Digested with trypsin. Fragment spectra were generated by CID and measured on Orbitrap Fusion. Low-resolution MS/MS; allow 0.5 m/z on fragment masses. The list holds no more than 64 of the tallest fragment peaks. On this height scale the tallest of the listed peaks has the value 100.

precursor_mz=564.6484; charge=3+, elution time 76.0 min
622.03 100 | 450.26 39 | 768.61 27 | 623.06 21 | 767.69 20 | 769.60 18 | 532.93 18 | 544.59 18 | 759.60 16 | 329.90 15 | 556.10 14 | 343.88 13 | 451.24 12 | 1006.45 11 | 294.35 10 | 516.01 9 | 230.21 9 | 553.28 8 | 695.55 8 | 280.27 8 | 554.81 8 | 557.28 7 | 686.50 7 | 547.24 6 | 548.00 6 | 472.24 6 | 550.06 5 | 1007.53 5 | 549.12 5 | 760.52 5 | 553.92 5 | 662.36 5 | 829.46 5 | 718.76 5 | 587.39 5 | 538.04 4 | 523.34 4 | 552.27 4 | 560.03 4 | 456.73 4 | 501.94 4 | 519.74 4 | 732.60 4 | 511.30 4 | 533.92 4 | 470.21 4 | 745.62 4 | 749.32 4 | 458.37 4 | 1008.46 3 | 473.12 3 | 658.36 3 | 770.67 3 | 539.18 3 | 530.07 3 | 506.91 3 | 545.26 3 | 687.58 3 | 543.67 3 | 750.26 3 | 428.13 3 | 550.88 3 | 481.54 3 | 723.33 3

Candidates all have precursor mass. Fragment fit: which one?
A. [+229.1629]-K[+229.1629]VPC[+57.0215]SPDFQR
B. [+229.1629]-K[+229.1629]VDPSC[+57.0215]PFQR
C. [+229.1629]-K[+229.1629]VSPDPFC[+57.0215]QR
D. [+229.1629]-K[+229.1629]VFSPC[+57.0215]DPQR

(A)
Matched b and y ions: 14 for A, 11 for B, 8 for C and 8 for D.

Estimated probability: 0.99
Matched peaks:
450.26	y3
662.36	y5
749.32	y6
1006.45	y8
553.28	y9++
587.39	b1
294.35	b1++
686.50	b2
343.88	b2++
516.01	b5++
622.03	b7++
695.55	b8++
759.60	b9++
547.24	y4-H2O
451.24	y3 iso1
687.58	b2 iso1
1007.53	y8 iso1